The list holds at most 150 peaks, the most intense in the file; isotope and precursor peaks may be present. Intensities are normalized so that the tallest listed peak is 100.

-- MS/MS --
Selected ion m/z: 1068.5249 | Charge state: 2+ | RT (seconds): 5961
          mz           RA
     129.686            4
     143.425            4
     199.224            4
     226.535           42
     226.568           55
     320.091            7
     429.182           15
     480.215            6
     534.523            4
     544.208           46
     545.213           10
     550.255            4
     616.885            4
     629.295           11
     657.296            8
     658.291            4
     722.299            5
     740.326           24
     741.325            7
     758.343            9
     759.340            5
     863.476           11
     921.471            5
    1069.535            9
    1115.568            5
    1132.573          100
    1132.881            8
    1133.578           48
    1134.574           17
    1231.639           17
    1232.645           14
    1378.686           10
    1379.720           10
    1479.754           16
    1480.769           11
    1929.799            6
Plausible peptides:
1. [Gln->pyro-Glu]-QLGM[Oxidation]DITFVPGDFNTLVNR (0.90)
Formula: C95H146N24O30S
Calculated mass: 2135.0357 Da
Precursor error: -0.2 ppm
Backbone bonds with an ion: 7 of 18
Protein: Peptide/nickel transport system substrate-binding protein (SAMN02745226_00411, A0A1M7S0N2)
Position in protein: 428-446
Taxon: Fervidobacterium gondwanense
Measured neutral mass: 2135.035 Da
Ions assigned: {"863.48": "y7", "1132.57": "y10", "1231.64": "y11", "1378.69": "y12", "1479.75": "y13", "429.18": "b4", "544.21": "b5", "657.30": "b6", "758.34": "b7", "1115.57": "y10-NH3", "740.33": "b7-H2O", "629.30": "a6", "320.09": "GM[Oxidation]D internal", "545.21": "b5+i", "741.33": "b7-H2O+i", "759.34": "b7+i", "1133.58": "y10+i", "1134.57": "y10+2i", "1232.65": "y11+i", "1480.77": "y13+i"}

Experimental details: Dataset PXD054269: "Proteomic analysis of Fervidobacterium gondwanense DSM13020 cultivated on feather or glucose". The sample analysed here came from Fervidobacterium gondwanense DSM 13020. Recorded for this sample: strain: DSM 13020; genome: CP126501. Proteolytic enzyme: trypsin. Instrument for these spectra: Orbitrap Exploris 480.